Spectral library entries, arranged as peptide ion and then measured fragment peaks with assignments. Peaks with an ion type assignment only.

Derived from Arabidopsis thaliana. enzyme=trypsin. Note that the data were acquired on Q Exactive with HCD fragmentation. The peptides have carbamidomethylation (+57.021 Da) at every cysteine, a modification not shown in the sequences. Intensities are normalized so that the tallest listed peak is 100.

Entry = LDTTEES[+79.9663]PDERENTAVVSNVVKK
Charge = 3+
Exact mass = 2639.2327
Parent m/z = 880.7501
185.092 | 19 [int(TT-18)]
201.123 | 23 [a2]
203.102 | 15 [int(TT)]
228.170 | 11 [int(VK)]
229.119 | 59 [b2]
275.207 | 32 [y2]
301.150 | 20 [int(VSN)]
312.155 | 14 [b3-18]
330.165 | 19 [b3]
374.275 | 19 [y3]
400.221 | 15 [int(VVSN)]
413.202 | 18 [b4-18]
674.420 | 37 [y6]
722.410 | 12 [y13^2]
722.913 | 18 [y13^2 13C]
773.488 | 52 [y7]
777.926 | 17 [y14-18^2]
786.938 | 52 [y14^2]
872.555 | 38 [y8]
874.750 | 14 [p-18^3]
892.975 | 100 [y16^2]
927.493 | 40 [y17-98^2]
943.594 | 24 [y9]
967.463 | 13 [y17-18^2]
970.403 | 9 [b9-98]
976.477 | 20 [y17^2]
992.012 | 51 [y18-98^2]
1031.995 | 15 [y18-18^2]
1040.991 | 9 [y18^2]
1056.531 | 47 [y19-98^2]
1096.515 | 18 [y19-18^2]
1107.053 | 39 [y20-98^2]
1156.055 | 13 [y20^2]
1206.579 | 18 [y21^2]
1215.095 | 19 [y22-98^2]
Conf.: 0.99